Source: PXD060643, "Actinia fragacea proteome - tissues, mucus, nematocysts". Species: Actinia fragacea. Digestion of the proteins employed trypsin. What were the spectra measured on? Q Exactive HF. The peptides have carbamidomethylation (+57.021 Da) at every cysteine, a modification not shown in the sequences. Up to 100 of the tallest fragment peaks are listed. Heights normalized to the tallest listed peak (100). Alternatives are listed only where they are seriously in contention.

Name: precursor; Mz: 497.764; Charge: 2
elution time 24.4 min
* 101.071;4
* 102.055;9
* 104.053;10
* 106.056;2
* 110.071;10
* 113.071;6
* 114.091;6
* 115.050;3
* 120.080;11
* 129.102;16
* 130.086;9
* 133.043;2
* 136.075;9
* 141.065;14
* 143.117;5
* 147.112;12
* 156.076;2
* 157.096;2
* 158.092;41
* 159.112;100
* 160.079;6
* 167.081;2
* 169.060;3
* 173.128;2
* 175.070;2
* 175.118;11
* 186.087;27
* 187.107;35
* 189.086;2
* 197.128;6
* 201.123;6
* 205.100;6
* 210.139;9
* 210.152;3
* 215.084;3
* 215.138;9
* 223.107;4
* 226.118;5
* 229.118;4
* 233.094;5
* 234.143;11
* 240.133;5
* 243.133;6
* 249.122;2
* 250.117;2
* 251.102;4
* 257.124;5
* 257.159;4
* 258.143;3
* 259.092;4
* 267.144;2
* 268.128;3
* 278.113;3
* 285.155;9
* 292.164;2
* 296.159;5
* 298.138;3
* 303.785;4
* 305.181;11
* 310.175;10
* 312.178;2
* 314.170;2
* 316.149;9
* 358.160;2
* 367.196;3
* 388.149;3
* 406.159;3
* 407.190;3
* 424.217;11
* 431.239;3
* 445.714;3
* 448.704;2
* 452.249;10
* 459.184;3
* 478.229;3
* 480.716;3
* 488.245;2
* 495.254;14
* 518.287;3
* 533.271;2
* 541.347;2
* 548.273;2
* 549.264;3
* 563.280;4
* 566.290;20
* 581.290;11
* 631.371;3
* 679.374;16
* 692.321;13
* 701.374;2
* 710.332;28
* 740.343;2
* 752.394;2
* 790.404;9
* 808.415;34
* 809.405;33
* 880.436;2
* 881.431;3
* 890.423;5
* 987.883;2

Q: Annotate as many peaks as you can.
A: 147.112 -> y1 +K, 310.175 -> y2 +Y, 424.217 -> y3 +N, 495.254 -> y4 +A, 566.290 -> y5 +A, 679.374 -> y6 +L, 808.415 -> y7 +E, 187.107 -> b2 +SV, 316.149 -> b3 +E, 129.102 -> y1-H2O, 130.086 -> y1-NH3, 292.164 -> y2-H2O, 407.190 -> y3-NH3, 478.229 -> y4-NH3, 549.264 -> y5-NH3, 790.404 -> y7-H2O, 298.138 -> b3-H2O, 159.112 -> a2, 257.124 -> int AAN, 296.159 -> int ELA-H2O, 314.170 -> int ELA, 102.055 -> immonium E, 136.075 -> immonium Y

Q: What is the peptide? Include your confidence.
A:
1. SVELAANYK	0.99
Probable second peptide in the scan: NAVEEFASK, 2+, precursor 497.75. Ions: 186.087 -> b2, 234.143 -> y2, 285.155 -> b3, 305.181 -> y3, 452.249 -> y4, 581.290 -> y5, 710.332 -> y6, 809.405 -> y7, 880.436 -> y8